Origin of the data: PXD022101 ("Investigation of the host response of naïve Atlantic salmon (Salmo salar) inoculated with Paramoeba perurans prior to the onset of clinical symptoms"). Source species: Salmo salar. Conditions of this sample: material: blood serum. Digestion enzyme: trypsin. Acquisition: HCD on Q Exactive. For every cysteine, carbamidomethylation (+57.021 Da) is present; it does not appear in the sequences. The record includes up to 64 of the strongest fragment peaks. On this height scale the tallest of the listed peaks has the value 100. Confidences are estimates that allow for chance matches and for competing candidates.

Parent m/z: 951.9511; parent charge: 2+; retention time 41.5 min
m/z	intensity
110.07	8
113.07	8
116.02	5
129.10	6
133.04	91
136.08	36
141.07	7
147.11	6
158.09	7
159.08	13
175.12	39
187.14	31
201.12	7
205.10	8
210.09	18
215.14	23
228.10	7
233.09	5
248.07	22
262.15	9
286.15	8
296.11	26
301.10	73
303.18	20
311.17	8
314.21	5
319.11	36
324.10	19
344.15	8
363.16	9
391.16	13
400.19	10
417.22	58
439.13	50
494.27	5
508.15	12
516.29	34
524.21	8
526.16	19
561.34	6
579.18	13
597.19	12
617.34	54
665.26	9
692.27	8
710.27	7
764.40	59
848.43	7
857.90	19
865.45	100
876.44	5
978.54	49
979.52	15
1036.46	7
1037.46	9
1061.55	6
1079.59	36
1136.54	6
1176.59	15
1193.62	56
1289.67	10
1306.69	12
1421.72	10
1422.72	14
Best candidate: ASCYDLNTLTFTVNQR (confident)
Mods: only the fixed ones
Elemental formula: C81H127N23O28S
Monoisotopic mass: 1901.8942 Da
Precursor error: -3.4 ppm
Protein's organism: Salmo salar
Observed mass: 1901.888 Da
Peak annotations:
ion	m/z
y_7	865.45
Imm-C(cam)	133.04
b_3-H2O	301.10
y_6	764.40
y_3	417.22
y_10	1193.62
y_5	617.34
int CYD	439.13
y_8	978.54
y_1	175.12
y_9	1079.59
Imm-Y	136.08
b_3	319.11
y_4	516.29
int TL-CO	187.14
int CY-CO	296.11
int TL	215.14
int SC	248.07
y_2	303.18
int SCYD	526.16
int CY	324.10
y_10-NH3	1176.59
y_12 isotope	1422.72
b_2	159.08
b_5-H2O	579.18
y_11	1306.69
b_5	597.19
y_3-NH3	400.19
y_12	1421.72
y_11-NH3	1289.67
y_2-NH3	286.15
b_6-H2O	692.27
b_2-H2O	141.07
b_6	710.27
y_7-NH3	848.43
y_1-NH3	158.09
int TV	201.12